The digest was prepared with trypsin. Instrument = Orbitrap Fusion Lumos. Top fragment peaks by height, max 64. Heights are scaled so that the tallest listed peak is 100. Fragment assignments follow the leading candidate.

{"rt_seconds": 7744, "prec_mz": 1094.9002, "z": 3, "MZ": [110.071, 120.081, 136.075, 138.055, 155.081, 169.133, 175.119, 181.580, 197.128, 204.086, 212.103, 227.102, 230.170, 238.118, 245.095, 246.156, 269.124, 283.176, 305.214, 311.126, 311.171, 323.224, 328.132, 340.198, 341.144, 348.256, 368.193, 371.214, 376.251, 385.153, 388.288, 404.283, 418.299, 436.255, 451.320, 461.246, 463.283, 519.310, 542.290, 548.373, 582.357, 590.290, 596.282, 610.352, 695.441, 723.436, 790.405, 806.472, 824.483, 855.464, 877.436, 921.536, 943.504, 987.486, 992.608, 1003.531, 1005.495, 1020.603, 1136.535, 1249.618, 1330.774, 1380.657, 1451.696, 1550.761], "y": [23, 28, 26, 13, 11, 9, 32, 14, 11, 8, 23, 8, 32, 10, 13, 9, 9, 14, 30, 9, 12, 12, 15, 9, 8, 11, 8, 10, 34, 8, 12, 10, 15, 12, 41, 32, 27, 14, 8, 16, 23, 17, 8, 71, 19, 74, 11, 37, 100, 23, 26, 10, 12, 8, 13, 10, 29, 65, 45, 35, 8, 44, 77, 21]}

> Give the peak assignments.
imm. F: 120.081
internal PG: 155.081
internal PV-CO: 169.133
y1: 175.119
internal PV: 197.128
internal PGG: 212.103
internal PM(ox): 245.095
intact tag: 305.214
internal VPGG: 311.171
a1: 348.256
internal PGGVG: 368.193
b1: 376.251
y4: 461.246
b2: 463.283
a3: 582.357
y5: 590.290
b3: 610.352
a4: 695.441
b4: 723.436
y7: 790.405
b5-H2O: 806.472
b5: 824.483
y8: 877.436
b6: 921.536
y9-H2O: 987.486
a7: 992.608
y9: 1005.495
b7: 1020.603
y10: 1136.535
y11: 1249.618
b11: 1330.774
y12: 1380.657
y13: 1451.696
y14: 1550.761

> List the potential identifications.
(tmtpro)-ASFITPVPGGVGPM(ox)TVAMLMQSTVESAQR
P(correct): 99%

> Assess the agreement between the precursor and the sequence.
Taking 1094.9000 as the calculated m/z, the error equals +0.1 ppm.

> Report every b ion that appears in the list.
b1, b2, b3, b4, b5, b6, b7 and b11.